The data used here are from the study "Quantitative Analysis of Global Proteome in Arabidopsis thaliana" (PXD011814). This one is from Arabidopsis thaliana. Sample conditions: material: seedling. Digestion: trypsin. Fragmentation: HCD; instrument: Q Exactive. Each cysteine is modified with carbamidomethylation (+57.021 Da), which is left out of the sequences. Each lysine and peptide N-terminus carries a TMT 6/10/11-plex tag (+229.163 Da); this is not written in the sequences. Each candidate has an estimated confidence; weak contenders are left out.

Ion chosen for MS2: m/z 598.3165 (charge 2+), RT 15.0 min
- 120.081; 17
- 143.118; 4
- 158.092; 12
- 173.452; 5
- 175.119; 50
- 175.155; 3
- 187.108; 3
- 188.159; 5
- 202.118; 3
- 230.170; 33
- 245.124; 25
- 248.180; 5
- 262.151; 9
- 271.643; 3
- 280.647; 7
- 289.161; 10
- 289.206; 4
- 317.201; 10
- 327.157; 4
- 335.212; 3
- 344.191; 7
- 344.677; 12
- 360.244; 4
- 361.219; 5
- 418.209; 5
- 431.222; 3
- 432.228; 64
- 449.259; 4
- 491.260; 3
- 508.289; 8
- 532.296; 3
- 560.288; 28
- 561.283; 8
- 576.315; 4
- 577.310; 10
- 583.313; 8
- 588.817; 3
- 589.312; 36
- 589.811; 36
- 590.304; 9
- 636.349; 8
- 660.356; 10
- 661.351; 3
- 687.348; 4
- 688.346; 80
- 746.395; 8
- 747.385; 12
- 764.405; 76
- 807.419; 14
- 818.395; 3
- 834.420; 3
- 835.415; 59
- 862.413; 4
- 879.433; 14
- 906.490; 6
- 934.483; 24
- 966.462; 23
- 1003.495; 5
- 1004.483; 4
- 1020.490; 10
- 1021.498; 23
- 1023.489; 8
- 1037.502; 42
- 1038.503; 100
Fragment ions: y1 = 175.119, y2 = 262.151, y3 = 361.219, y4 = 508.289, y5 = 636.349, y6 = 764.405, y7 = 879.433, b1 = 317.201, b2 = 432.228, b3 = 560.288, b4 = 688.346, b5 = 835.415, b6 = 934.483, y1-17 = 158.092, y2-17 = 245.124, y3-17 = 344.191, y4-17 = 491.260, y6-18 = 746.395, y6-17 = 747.385, y7-17 = 862.413, b5-17 = 818.395, b7-18 = 1003.495, b7-17 = 1004.483, a1 = 289.206, a3 = 532.296, a5 = 807.419, a6 = 906.490, parent-18^2 = 589.312, internal VS = 187.108, Imm-F = 120.081, tag ion = 230.170, parent-18^2 isotope = 589.811
Peptide call: SDQQFVSR [99%]
PTMs: only the fixed ones; Molecular formula: C48[13C]4H83N14[15N]O17; Calculated monoisotopic mass: 1194.6196 Da; Matched intensity: 66%; Bonds covered: 7 of 7; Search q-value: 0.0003